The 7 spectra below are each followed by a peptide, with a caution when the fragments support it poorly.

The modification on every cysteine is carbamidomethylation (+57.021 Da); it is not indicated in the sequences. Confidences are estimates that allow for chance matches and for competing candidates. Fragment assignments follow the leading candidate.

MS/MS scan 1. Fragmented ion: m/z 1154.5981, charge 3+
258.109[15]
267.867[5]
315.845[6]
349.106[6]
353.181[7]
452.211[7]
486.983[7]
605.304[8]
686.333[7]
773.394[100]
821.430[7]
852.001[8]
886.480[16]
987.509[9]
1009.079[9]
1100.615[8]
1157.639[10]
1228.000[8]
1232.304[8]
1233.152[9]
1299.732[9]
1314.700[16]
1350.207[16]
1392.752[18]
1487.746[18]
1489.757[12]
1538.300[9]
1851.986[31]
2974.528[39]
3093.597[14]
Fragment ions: 773.394: y7, 2974.528: y27, 1851.986: y17, 1487.746: y27++, 886.480: y8, 1100.615: y10, 605.304: y5
Assignment: GTTQVFEAYSAFIGHPQQVALDTLLPAPEFGR picked at isotope +1 (weak, 60%); alternatively other (weak, 40%)
Precursor neutral mass: 3460.772 Da (M+1 peak)

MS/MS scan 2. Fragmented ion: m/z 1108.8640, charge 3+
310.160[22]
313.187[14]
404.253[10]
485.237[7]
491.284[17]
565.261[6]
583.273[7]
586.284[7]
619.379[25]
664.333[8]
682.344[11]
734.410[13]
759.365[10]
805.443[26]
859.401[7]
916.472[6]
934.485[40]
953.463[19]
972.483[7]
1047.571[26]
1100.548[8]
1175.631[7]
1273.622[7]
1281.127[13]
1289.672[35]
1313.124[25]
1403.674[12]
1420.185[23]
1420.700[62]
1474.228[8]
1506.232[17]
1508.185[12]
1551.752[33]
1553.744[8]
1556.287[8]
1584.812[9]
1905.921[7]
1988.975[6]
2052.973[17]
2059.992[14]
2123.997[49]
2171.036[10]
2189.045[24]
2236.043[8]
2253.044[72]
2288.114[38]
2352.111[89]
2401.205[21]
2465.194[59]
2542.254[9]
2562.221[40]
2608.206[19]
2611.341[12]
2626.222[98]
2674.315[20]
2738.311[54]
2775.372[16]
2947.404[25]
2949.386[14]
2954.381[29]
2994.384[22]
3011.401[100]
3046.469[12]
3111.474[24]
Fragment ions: 2352.111: y22, 1420.700: y12, 2288.114: b25-H2O, 1289.672: y11, 2189.045: b24-H2O, 953.463: y17++, 313.187: IAAG internal, 1403.674: y12-NH3, 1100.548: y9-NH3, 1905.921: y17
Assignment: GTVDSIAAGVTNASSSNDAKGMATVDSNLEWVR picked at isotope +1 (weak, 50%); alternatively other (weak, 50%)
Precursor neutral mass: 3323.570 Da (M+1 peak)

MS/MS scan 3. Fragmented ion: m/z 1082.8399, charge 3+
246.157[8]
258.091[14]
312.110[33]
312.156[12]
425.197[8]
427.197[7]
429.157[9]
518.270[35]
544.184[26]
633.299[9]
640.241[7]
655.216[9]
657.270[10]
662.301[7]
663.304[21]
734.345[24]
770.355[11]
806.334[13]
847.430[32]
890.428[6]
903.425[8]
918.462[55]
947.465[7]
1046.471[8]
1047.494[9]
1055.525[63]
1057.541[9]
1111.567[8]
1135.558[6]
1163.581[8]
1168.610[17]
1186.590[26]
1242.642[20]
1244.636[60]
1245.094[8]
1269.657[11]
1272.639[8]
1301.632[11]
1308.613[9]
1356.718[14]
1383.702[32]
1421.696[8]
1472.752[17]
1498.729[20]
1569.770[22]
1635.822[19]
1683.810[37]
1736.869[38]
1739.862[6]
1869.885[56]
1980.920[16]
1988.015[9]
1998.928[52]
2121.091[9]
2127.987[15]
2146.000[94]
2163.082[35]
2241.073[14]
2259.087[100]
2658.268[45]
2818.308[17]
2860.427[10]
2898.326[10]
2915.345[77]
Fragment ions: 2259.087: y20, 2146.000: y19, 2915.345: y26, 1055.525: y10, 1869.885: y17, 918.462: y9, 1998.928: y18, 2658.268: y24, 1683.810: y16, 518.270: y5, 847.430: y8, 1383.702: y13, 1186.590: y21++, 544.184: PCGND internal, 734.345: y7, 1569.770: y15, 1498.729: y14, 1168.610: y11, 2818.308: y25, 1980.920: y18-H2O, 2127.987: y19-H2O, 2241.073: y20-H2O, 258.091: PC internal, 312.156: b3-H2O, 1269.657: y12, 2898.326: y26-NH3, 657.270: PCGNDI internal, 429.157: PCGN internal, 633.299: y6
Assignment: LSEPCGNDILFEWNADNTLHALTDSAGQR picked at isotope +2 (weak, 50%); alternatively ISEPCGNDILFEWNADNTLHALTDSAGQR picked at isotope +2 (weak, 50%)
Leucine and isoleucine cannot be told apart here.
Precursor neutral mass: 3245.498 Da (M+2 peak)

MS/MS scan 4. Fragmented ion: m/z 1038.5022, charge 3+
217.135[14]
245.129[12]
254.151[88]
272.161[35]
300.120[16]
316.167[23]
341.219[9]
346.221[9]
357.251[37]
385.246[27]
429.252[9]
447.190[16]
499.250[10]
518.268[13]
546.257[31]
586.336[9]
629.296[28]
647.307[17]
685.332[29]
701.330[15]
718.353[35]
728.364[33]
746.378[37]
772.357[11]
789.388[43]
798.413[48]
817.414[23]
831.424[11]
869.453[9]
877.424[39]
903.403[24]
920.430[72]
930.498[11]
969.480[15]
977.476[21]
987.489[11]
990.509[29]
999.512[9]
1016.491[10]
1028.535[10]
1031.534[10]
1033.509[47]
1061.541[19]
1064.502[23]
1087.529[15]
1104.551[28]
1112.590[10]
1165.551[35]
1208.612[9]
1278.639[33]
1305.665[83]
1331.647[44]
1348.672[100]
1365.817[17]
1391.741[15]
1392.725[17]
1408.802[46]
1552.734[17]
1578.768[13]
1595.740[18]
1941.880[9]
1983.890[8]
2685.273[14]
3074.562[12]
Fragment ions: 1348.672: y11, 254.151: b3-H2O, 920.430: y7, 1033.509: y8, 1331.647: y11-NH3, 789.388: y6, 357.251: a4, 272.161: b3, 718.353: y5, 546.257: PSDFV internal, 1104.551: y9, 385.246: b4, 903.403: y7-NH3, 316.167: PFA internal, 1595.740: y13, 647.307: PSDFVT internal, 300.120: PSD internal, 447.190: PSDF internal, 701.330: y5-NH3, 1087.529: y9-NH3, 217.135: PF-CO internal, 245.129: PF internal, 831.424: b8, 772.357: y6-NH3, 930.498: b9, 1016.491: y8-NH3, 1031.534: b10, 346.221: y2, 429.252: PFAI internal, 1983.890: y17
Assignment: VTAIPSDFVTVASTESCPFAIMANEEK(carb)R (strong, 90%)
Intensity explained: 53%
Cleavages seen: 14 of 27
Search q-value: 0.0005
Precursor neutral mass: 3112.485 Da

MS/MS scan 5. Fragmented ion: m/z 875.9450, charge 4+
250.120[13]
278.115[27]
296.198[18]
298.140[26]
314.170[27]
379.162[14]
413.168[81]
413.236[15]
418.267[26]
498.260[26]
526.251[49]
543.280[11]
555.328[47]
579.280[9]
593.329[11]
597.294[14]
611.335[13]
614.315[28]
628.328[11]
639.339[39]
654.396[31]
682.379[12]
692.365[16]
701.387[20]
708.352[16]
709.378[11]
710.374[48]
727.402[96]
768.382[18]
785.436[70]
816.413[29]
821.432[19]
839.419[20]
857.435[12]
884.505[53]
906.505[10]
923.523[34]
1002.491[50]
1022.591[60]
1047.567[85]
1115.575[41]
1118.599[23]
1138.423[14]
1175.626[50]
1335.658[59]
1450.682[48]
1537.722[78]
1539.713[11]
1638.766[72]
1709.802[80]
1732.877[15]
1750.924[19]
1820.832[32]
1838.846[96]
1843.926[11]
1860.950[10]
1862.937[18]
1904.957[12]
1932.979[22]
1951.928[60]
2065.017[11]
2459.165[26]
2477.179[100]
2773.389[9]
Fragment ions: 2477.179: y23, 727.402: b7, 1838.846: y17, 1047.567: y9, 413.168: PAED internal, 1709.802: y16, 1537.722: y14, 1638.766: y15, 785.436: y7, 1951.928: y18, 1022.591: b10, 1335.658: y12, 884.505: y8, 1175.626: y11, 526.251: PAEDL internal, 710.374: b7-NH3, 1450.682: y13, 555.328: y5, 639.339: PAEDLI internal, 923.523: b9, 1820.832: y17-H2O, 654.396: y6, 614.315: b6, 314.170: b3, 418.267: y4, 298.140: PAE internal, 2459.165: y23-H2O, 1118.599: y10, 296.198: PVV internal, 413.236: b4, 597.294: b6-NH3, 593.329: PVVPAE internal, 2065.017: y19
Assignment: LAEVSNLPVVPAEDLIEATSDCGAYVMVHSALK picked at isotope +2 (very strong, 99%)
Intensity explained: 75%
Cleavages seen: 22 of 32
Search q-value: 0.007
Precursor neutral mass: 3499.751 Da (M+2 peak)

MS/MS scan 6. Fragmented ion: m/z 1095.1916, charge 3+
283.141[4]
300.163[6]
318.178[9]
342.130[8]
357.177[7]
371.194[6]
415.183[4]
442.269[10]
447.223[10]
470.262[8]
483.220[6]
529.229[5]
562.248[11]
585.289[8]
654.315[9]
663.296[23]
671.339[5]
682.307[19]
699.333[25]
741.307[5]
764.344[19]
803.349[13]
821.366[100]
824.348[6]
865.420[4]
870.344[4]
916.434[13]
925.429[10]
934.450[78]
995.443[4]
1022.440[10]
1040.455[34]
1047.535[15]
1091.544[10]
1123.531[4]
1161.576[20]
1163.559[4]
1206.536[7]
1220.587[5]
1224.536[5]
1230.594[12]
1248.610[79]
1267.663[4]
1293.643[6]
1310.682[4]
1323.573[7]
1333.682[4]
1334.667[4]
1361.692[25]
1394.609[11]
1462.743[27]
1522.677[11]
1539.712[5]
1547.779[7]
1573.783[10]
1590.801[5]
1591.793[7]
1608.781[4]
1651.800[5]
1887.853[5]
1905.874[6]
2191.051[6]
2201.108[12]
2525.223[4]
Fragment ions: nothing assigned
Assignment: no confident match
Precursor neutral mass: 3282.553 Da

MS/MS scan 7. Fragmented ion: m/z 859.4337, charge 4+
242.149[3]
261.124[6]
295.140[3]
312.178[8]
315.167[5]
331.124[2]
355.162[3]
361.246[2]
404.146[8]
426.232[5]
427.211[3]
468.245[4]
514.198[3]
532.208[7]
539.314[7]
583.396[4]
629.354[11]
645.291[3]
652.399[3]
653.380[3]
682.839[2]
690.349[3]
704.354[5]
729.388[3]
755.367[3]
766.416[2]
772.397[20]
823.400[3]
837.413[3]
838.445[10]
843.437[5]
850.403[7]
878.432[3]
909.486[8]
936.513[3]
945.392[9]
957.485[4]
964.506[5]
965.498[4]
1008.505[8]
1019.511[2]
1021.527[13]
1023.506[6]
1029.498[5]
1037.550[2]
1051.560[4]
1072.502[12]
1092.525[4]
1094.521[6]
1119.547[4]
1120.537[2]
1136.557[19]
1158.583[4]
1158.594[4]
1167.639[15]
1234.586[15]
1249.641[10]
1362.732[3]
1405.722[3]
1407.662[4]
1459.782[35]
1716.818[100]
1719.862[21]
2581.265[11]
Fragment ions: 1234.586: y23++, 2581.265: y24, 838.445: y7, 909.486: y8, 312.178: y2, 1008.505: y28+++, 539.314: y4, 315.167: b3, 1092.525: y20++, 823.400: y23+++, 652.399: y5, 1037.550: y9
Assignment: SINPTIN(deam)IIGVQSENVHGMAASYQAGEIINHR (strong, 85%); alternatively other (very weak, 15%)
Intensity explained: 16%
Cleavages seen: 11 of 31
Taxon: Enterobacter cloacae
Precursor neutral mass: 3433.706 Da

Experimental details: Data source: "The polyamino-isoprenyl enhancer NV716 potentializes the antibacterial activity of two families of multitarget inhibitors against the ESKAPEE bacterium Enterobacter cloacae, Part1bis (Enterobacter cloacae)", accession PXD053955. The sample was taken from Enterobacter cloacae. The study tests whether the membrane-permeabilizing enhancer NV716 lets oxadiazolone (OX) and cyclipostin/cyclophostin (CyC) inhibitors act on Enterobacter cloacae. It identifies their protein targets by click-chemistry activity-based protein profiling. Cultures were treated with alkyne probes iBPyneOX or CyC32yne plus NV716, or DMSO plus NV716 as the control. Biotin-clicked proteins were enriched on streptavidin and compared by label-free quantification. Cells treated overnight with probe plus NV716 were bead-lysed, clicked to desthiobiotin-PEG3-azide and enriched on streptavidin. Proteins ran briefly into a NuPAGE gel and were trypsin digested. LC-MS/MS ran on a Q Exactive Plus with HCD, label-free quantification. The proteins underwent trypsin digestion. Instrument for these spectra: Q Exactive Plus. Processing: isotope clusters collapsed and converted to charge 1; other peaks left as measured.